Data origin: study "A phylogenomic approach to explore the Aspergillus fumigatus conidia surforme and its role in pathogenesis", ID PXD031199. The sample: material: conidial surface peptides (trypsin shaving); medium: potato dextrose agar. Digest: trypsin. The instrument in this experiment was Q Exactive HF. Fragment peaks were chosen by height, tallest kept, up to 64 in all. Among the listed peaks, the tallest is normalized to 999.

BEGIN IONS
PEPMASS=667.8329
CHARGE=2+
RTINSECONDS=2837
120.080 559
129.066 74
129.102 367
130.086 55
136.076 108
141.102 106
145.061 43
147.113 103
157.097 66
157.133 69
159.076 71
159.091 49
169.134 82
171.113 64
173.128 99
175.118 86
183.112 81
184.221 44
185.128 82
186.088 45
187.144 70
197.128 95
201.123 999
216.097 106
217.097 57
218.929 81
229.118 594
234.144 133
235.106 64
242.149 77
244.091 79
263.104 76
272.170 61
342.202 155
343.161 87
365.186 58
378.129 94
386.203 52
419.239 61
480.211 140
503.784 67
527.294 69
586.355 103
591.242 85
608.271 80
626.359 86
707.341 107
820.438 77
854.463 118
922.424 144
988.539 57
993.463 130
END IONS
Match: DILASQVQDMSK
Match confidence: 50%
Other candidates: DLLASQVQDMSK (prob. 50%)
These differ only by I and L, which have the same mass.
Annotation under the best match:
- a2, 201.123
- b2, 229.118
- y1-H2O, 129.102
- b3, 342.202
- y8, 922.424
- y4, 480.211
- y2, 234.144
- y9, 993.463
- y6, 707.341
- int(SQ), 216.097
- y1, 147.113
- int(VQD), 343.161
- y5-NH3, 591.242
- int(LA), 185.128
- y5, 608.271
- int(QD), 244.091
- int(AS), 159.076
- int(LA-CO), 157.133
- y3, 365.186
- y1-NH3, 130.086
- int(ASQV), 386.203